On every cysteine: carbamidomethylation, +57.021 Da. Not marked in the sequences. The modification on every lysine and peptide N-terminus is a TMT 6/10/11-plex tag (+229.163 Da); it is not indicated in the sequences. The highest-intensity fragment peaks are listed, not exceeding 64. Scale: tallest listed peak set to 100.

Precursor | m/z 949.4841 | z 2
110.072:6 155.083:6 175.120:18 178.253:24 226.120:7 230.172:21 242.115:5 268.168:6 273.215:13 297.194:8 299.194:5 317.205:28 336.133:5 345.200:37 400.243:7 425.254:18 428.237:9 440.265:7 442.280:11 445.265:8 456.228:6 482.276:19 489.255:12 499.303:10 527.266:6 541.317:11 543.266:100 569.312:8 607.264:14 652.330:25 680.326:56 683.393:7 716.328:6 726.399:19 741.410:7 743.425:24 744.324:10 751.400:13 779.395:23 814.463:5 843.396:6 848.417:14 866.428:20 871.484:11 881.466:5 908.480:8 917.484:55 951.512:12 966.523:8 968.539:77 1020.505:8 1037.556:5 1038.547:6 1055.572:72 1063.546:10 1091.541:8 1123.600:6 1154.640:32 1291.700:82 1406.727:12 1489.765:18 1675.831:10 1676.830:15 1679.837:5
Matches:
1) DM(ox)DHVSPGAPFGPGIR [very strong]
Mass error: +9.5 ppm | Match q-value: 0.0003 | From protein: Dipeptidase (Dhaf_2770, B8FX75) | Location: 32-47 | Precursor neutral mass: 1896.954 Da
Peak assignments: 110.072 -> immonium H | 155.083 -> internal PG | 175.120 -> y1 | 226.120 -> internal PGA | 230.172 -> whole tag | 242.115 -> internal SPG | 268.168 -> internal PGI | 317.205 -> a1 | 345.200 -> b1 | 425.254 -> y4-NH3 | 428.237 -> b2-CH4SO | 442.280 -> y4 | 456.228 -> internal PFGPG | 482.276 -> y5-NH3 | 499.303 -> y5 | 527.266 -> internal PGAPFG | 543.266 -> b3-CH4SO | 569.312 -> y12-NH3++ | 607.264 -> b3 | 680.326 -> b4-CH4SO | 716.328 -> a4 | 726.399 -> y7-NH3 | 743.425 -> y7 | 744.324 -> b4 | 779.395 -> b5-CH4SO | 814.463 -> y8 | 843.396 -> b5 | 866.428 -> b6-CH4SO | 871.484 -> y9 | 917.484 -> p-CH4SO++ | 951.512 -> y10-NH3 | 968.539 -> y10 | 1020.505 -> b8-CH4SO | 1037.556 -> y11-H2O | 1038.547 -> y11-NH3 | 1055.572 -> y11 | 1091.541 -> b9-CH4SO | 1154.640 -> y12 | 1291.700 -> y13 | 1406.727 -> y14 | 1489.765 -> y15-CH4SO

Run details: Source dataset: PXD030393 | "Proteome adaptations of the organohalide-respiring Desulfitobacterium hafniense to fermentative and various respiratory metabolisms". Source species: Desulfitobacterium hafniense DCB-2. Sample details: strain: DCB-2; material: cells; extract: OFF-Gel peptide fraction; fraction: 05. Protease for the digest: trypsin. Spectra from Orbitrap Fusion Lumos, fragmentation method HCD.